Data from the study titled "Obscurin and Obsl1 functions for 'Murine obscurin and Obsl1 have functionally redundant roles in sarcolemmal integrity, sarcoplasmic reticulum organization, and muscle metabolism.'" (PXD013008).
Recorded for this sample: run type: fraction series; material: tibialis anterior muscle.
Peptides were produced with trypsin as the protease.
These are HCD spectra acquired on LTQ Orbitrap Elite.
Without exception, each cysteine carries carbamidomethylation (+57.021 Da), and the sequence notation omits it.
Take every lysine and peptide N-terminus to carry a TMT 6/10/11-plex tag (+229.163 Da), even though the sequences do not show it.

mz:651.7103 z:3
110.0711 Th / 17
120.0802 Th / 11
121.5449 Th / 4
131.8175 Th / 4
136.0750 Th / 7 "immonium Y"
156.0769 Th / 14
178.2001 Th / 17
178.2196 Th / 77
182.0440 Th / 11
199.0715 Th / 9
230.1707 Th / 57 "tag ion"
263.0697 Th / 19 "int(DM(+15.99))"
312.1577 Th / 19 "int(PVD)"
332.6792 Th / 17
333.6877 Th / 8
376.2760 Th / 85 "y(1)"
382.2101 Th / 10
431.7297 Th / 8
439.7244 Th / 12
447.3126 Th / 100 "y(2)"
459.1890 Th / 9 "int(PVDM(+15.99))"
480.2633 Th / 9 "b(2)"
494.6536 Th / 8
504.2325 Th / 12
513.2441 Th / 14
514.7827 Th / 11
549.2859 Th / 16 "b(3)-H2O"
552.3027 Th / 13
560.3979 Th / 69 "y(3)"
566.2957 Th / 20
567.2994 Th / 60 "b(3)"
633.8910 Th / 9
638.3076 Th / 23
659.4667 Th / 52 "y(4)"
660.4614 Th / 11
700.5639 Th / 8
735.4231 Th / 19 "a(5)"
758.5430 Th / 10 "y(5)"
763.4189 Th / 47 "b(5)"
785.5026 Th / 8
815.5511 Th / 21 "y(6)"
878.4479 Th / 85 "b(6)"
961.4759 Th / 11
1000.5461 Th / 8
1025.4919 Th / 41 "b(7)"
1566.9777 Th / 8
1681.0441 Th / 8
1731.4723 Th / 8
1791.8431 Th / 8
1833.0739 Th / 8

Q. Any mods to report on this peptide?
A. Yes, specifically oxidation on M7.

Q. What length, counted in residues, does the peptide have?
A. A total of 14 residues.

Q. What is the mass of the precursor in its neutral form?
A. 1952.109 Da, where the mass equals 3 times (m/z − 1.00728).

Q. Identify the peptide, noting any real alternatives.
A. YSSPVDM(+15.99)LGVVLAK [99%]

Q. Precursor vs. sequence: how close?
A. The theoretical m/z is 651.7092, which gives an error of +1.7 ppm.

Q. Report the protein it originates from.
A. Nebulin (Neb, A0A571BF58), residues 2595 to 2608.